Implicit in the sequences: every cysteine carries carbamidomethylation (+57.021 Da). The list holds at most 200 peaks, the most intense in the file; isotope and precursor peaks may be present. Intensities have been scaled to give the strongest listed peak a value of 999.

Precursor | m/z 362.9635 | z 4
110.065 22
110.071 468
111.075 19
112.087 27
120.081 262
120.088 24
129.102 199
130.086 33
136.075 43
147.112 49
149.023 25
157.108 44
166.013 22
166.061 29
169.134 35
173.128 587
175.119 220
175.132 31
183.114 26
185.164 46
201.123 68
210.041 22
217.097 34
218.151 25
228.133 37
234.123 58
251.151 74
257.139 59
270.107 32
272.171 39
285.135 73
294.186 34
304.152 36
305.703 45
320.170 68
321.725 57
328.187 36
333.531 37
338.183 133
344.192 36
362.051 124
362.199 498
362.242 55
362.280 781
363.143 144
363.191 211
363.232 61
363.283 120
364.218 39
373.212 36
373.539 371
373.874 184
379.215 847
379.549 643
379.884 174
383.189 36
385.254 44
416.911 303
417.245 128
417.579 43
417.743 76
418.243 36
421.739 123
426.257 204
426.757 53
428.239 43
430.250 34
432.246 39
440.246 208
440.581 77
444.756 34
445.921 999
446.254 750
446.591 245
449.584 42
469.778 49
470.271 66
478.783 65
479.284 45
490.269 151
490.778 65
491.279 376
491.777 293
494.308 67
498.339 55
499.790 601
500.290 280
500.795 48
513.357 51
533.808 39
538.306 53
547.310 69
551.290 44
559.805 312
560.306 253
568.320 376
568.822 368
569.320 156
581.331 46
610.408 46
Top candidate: LSLHFHLRRNR
ID confidence: 98%
Formula: C64H105N25O14
Monoisotopic mass: 1447.8273 Da
Error: -1.6 ppm
Protein match: Gamma-aminobutyric acid receptor subunit delta (GABRD, O14764)
Residues: 237-247
Species: Homo sapiens
Residues whose order the peaks leave open: H6-N10
Matched peaks: 110.07 = immonium H; 111.08 = immonium H 13C; 112.09 = immonium R-NH3; 120.08 = immonium F; 157.11 = y1-H2O; 173.13 = a2; 175.12 = y1; 183.11 = b2-H2O; 201.12 = b2; 251.15 = int LH; 257.14 = int HF-CO; 285.14 = int HF; 320.17 = int SLH-H2O; 333.53 = y7^3; 338.18 = int SLH; 379.22 = y8^3; 379.55 = y8^3 13C; 379.88 = y8^3 13C2; 416.91 = y9^3; 417.25 = y9^3 13C; 417.58 = y9^3 13C2; 426.26 = y6^2; 426.76 = y6^2 13C; 428.24 = y3-NH3; 445.92 = y10^3; 446.25 = y10^3 13C; 446.59 = y10^3 13C2; 491.28 = y7-NH3^2; 491.78 = y7-NH3^2 13C; 499.79 = y7^2; 500.29 = y7^2 13C; 500.80 = y7^2 13C2; 559.81 = y8-NH3^2; 560.31 = y8-NH3^2 13C; 568.32 = y8^2; 568.82 = y8^2 13C; 569.32 = y8^2 13C2

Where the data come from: The material is from Homo sapiens. The peptides result from digestion with trypsin. The peptide ions were fragmented by HCD.